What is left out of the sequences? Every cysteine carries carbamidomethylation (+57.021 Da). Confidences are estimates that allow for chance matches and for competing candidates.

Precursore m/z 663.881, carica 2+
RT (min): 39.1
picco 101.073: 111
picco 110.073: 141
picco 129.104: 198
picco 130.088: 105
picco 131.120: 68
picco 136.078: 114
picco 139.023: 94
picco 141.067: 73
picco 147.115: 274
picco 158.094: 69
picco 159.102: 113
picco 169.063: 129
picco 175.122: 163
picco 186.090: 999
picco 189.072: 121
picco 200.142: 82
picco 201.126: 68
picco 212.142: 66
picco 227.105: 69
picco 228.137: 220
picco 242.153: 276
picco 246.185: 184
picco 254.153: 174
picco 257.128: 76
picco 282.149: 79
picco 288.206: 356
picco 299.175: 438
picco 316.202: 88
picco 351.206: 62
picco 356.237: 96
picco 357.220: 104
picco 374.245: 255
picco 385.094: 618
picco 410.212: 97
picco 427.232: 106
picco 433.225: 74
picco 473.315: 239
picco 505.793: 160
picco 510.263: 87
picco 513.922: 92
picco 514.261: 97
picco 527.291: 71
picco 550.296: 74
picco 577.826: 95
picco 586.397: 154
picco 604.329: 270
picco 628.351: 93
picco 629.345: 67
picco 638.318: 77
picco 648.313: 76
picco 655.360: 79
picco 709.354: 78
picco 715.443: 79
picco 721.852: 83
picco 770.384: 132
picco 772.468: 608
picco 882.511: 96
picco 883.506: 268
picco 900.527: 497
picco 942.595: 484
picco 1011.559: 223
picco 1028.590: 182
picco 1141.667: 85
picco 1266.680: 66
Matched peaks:
ion	m/z
y(1) +K	147.12
y(2) +V	246.19
y(3) +Q	374.25
y(4) +V	473.32
y(5) +I	586.40
y(6) +E	715.44
y(7) +G	772.47
y(8) +Q	900.53
y(9) +Q	1028.59
y(10) +L	1141.67
b(2) +AN	186.09
b(3) +L	299.18
b(4) +Q	427.23
y(1)-H2O	129.10
y(1)-NH3	130.09
y(3)-H2O	356.24
y(3)-NH3	357.22
y(8)-H2O	882.51
y(8)-NH3	883.51
y(9)-NH3	1011.56
y(9)-H2O++	505.79
b(2)-NH3	169.06
b(3)-NH3	282.15
b(4)-NH3	410.21
a(2)	158.09
internal NL-CO	200.14
internal NL	228.14
internal LQ	242.15
internal QQ	257.13
imm. Q	101.07
Rank 1: ANLQQGEIVQVK (very high)
Chemical formula: C57H99N17O19 | Calculated mass: 1325.7303 Da | Bonds covered: 10 of 11 | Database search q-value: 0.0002 | Taxon: Carnobacterium maltaromaticum | Measured neutral mass: 1325.747 Da | Order not shown by the fragments: A1-N2

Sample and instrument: Recorded for this sample: material: bacterial cells; medium: meat simulation medium; time: exponential growth phase. Protease for the digest: trypsin. Recorded with HCD fragmentation (instrument: Q Exactive HF-X).